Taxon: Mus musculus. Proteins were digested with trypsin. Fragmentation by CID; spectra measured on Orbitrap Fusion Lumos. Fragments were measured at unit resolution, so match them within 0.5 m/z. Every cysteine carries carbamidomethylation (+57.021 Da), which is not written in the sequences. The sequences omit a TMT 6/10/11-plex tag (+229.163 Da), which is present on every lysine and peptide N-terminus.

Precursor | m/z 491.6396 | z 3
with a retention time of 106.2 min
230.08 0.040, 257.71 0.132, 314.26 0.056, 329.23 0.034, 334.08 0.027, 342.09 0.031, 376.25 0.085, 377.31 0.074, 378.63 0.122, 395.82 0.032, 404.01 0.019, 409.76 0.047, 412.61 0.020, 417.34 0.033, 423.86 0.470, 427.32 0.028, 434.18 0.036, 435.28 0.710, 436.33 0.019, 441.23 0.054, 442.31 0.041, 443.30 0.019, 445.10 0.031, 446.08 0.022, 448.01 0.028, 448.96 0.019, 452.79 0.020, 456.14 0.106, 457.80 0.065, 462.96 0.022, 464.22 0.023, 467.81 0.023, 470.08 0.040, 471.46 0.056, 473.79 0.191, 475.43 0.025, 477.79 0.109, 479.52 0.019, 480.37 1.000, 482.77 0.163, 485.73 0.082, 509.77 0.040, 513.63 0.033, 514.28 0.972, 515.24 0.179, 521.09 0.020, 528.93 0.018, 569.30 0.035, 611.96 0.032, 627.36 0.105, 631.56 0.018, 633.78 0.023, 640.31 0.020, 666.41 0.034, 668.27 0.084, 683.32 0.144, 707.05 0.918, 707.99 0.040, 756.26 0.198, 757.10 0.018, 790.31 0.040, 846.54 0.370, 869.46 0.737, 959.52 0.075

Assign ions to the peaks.
mz,ion
417.34,y3
514.28,y4
257.71,y4++
627.36,y5
314.26,y5++
790.31,y6
395.82,y6++
452.79,y7++
456.14,b2
569.30,b3
683.32,b4
846.54,b5
423.86,b5++
959.52,b6
480.37,b6++
666.41,b4-NH3
485.73,p-H2O+++
515.24,y4 isotope

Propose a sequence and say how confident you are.
ILLNYLPLER
Estimated confidence: 99%

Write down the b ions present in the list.
b2, b3, b4, b5 and b6.

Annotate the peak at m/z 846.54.
m/z 846.54, ion b5, the first 5 residues (ILLNY), charge 1+.

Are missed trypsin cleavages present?
None.

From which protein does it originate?
TBC1 domain family member 13 (Tbc1d13, Q8R3D1), residues 47 to 56.